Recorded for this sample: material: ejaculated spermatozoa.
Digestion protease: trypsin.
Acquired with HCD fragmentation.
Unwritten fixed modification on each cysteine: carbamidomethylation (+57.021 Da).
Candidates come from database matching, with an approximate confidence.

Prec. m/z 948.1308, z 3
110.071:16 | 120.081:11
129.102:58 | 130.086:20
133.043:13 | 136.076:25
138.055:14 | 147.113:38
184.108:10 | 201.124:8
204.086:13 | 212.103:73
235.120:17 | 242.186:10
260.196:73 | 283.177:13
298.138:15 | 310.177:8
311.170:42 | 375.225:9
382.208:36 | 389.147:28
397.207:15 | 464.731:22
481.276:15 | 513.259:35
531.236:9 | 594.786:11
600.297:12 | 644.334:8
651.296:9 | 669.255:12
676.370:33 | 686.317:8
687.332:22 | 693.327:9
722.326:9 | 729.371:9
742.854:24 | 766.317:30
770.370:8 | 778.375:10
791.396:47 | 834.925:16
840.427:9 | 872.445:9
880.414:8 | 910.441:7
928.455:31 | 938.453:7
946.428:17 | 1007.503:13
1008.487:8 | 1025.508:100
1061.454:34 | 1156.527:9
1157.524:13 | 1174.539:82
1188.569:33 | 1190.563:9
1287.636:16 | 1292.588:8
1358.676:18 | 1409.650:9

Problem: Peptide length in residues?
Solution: The peptide has 25 residues.

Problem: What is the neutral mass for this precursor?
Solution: The m/z less the proton mass (1.00728), all multiplied by 3, is 2841.371 Da.

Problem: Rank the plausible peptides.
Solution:
* IDCVSKNEDIPNVAVYPHN[Deamidated]GMIDLK | 0.99

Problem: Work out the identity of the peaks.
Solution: 110.071 immonium H; 129.102 y1-H2O; 130.086 y1-NH3; 133.043 immonium C(cam); 136.076 immonium Y; 147.113 y1; 184.108 int PN-CO; 201.124 a2; 212.103 int PN; 235.120 int PH; 242.186 y2-H2O; 260.196 y2; 310.177 y5^2+; 311.170 int PNV; 375.225 y3; 382.208 int PNVA; 389.147 b3; 464.731 y8^2+; 481.276 int PNVAV; 513.259 y9^2+; 531.236 b9^2+; 594.786 y10^2+; 676.370 y6; 686.317 b6-NH3; 693.327 b12^2+; 729.371 y13^2+; 742.854 b13^2+; 778.375 b14^2+; 791.396 y7; 834.925 y15^2+; 910.441 y8-H2O; 928.455 y8; 946.428 b8; 1007.503 y9-H2O; 1008.487 y9-NH3; 1025.508 y9; 1061.454 b9; 1156.527 b10-H2O; 1157.524 b10-NH3; 1174.539 b10; 1188.569 y10; 1287.636 y11; 1358.676 y12

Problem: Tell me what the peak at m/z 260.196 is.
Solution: The peak at m/z 260.196 comes from y2, that is, the last 2 residues (LK), charge 1+.

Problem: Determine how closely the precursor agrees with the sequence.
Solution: By calculation the m/z is 948.1298, which means an error of +1.0 ppm.